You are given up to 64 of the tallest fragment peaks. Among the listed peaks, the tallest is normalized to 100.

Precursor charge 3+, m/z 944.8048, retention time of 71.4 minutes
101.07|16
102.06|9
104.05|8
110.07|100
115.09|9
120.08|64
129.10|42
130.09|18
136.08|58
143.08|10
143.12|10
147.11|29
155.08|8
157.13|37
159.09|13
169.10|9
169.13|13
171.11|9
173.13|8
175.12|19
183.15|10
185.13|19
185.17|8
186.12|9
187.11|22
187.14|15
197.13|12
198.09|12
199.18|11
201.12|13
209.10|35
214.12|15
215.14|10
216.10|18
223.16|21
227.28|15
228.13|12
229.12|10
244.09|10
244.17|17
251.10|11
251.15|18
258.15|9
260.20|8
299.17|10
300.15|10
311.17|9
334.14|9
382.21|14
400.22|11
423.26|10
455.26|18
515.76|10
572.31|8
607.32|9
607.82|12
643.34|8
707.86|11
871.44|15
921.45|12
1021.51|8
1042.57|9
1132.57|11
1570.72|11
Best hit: ALNTLDYTVGTLGN[Deamidated]HEFNYGLDYLK, more likely than not; ALNTLDYTVGTLGNHEFNYGLDYLK with an M+1 precursor, less likely
What each peak is under the best match: 147.11 (y1), 260.20 (y2), 423.26 (y3), 1132.57 (y9), 1570.72 (y13), 921.45 (y16^2), 1021.51 (y18^2), 185.13 (b2), 299.17 (b3), 400.22 (b4), 129.10 (y1-18), 130.09 (y1-17), 382.21 (b4-18), 157.13 (a2), 143.12 (int. LG-28), 171.11 (int. LG), 173.13 (int. TV-28), 187.14 (int. TL-28), 197.13 (int. TL-18), 198.09 (int. NT-18), 201.12 (int. TV), 215.14 (int. TL), 216.10 (int. NT), 228.13 (int. LN), 229.12 (int. LD), 258.15 (int. TVG), 102.06 (imm(E)), 110.07 (imm(H)), 120.08 (imm(F)), 136.08 (imm(Y))

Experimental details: Enzyme: trypsin. MS/MS fragmentation: HCD.